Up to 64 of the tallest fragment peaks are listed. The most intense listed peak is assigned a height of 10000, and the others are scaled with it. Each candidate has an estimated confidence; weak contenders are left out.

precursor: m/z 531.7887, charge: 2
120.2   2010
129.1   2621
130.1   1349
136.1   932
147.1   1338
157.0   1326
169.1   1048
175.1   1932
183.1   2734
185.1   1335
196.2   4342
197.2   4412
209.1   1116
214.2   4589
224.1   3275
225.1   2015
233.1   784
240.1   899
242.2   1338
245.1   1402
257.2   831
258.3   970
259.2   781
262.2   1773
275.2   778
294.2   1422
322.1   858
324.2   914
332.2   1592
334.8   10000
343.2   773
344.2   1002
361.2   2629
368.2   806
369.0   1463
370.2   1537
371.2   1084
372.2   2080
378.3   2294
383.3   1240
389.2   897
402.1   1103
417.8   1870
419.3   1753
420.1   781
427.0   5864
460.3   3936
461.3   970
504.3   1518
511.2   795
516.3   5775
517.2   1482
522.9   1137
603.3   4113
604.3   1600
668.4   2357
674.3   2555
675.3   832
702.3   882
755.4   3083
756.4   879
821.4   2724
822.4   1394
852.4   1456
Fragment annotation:
y1	175.1
y2	262.2
y3	361.2
y4	460.3
y6	668.4
y6^2+	334.8
y7	755.4
y8	852.4
y8^2+	427.0
b6	603.3
b7	702.3
y2-17	245.1
y3-18	343.2
y3-17	344.2
a2	183.1
a5	504.3
y7^2+ or b4-17	378.3
precursor-18^2+	522.9
y4 13C	461.3
b6 13C	604.3
y7 13C	756.4
Best match: (-17.03)-QVPSHAVVSR (confidence 0.99)
PTMs: ammonia loss on the N-terminus
Monoisotopic mass: 1061.5618 Da
Share of listed intensity explained: 42%
Bond coverage: 7 of 9
Neutral mass: 1061.563 Da

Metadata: Source organism: Mus musculus. MS instrument: Orbitrap Fusion Lumos. Fragments were measured at unit resolution, so match them within 0.5 m/z.